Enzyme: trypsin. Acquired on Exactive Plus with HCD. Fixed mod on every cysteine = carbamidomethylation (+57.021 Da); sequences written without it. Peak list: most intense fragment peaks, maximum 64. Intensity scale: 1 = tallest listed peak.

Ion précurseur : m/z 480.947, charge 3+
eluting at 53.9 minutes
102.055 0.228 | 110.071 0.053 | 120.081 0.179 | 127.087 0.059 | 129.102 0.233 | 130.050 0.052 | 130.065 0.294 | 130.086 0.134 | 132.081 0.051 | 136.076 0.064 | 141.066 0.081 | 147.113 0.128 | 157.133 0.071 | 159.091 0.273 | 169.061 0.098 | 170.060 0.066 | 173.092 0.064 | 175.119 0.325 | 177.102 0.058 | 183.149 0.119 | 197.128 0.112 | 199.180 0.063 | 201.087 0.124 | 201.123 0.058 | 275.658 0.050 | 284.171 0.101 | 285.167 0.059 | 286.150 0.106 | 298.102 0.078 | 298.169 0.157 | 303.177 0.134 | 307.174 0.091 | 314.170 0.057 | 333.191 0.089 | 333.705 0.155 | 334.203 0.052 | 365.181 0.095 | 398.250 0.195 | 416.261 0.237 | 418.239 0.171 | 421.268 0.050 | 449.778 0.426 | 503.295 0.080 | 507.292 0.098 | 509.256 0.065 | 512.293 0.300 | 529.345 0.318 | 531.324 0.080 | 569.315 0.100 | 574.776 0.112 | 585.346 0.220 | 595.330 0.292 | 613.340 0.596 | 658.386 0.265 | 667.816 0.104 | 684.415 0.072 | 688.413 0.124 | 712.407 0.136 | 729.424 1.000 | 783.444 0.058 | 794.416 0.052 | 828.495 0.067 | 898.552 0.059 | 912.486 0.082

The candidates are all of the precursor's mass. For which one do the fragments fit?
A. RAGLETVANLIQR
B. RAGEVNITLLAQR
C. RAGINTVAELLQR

The answer is C. Matched b and y ions stand at 7 for A, 4 for B and 15 for C.

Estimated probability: 99%
What each peak is: 729.424 [y6] | 613.340 [b6] | 175.119 [y1] | 529.345 [y4] | 512.293 [b5] | 595.330 [b6-18] | 658.386 [y5] | 416.261 [y3] | 102.055 [Imm-E] | 585.346 [a6] | 398.250 [b4] | 298.169 [b6-18^2] | 712.407 [b7] | 303.177 [y2] | 201.087 [int(AE)] | 286.150 [y2-17] | 307.174 [b6^2] | 912.486 [b9] | 684.415 [a7] | 828.495 [y7] | 173.092 [int(AE-28)] | 285.167 [b3] | 201.123 [int(TV)] | 783.444 [b8] | 314.170 [int(AEL)]